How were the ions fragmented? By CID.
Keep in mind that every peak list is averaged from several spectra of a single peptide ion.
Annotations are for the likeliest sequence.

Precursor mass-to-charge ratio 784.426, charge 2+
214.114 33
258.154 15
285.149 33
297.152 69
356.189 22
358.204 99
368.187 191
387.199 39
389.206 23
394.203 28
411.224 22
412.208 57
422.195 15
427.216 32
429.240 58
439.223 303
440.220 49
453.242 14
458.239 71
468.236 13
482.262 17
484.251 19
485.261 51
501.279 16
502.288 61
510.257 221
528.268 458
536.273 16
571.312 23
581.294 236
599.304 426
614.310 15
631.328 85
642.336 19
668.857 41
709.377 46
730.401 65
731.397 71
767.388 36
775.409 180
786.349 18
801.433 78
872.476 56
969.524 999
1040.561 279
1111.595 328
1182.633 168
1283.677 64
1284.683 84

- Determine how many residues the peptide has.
  A total of 17 residues.

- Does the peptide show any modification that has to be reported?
  Nope.

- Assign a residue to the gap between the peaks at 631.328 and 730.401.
  Observed difference: 99.073. Matching residue: valine (V). Residue mass: 99.068.

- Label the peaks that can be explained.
  y3	389.206
y4	502.288
y5	631.328
y6	730.401
y7	801.433
y8	872.476
y9	969.524
y9^2+	485.261
y10	1040.561
y11	1111.595
y12	1182.633
y13	1283.677
y13^2+	642.336
b3	214.114
b4	285.149
b7	528.268
b8	599.304
b10	767.388
y5-17	614.310
y14-18^2+	668.857
b5-18	368.187
b6-18	439.223
b7-18	510.257
b8-18	581.294
a8	571.312
precursor-18^2+	775.409
internal LQN	356.189
internal PAAVE	468.236
b6-18 isotope	440.220
y13 isotope	1284.683

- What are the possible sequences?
  AAAATAAAPAAVELQNK
Confidence: 99%

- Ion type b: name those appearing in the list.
  b3, b4, b7, b8 and b10.

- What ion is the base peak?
  What appears at m/z 969.524 is y9, namely the last 9 residues (PAAVELQNK), charge 1+.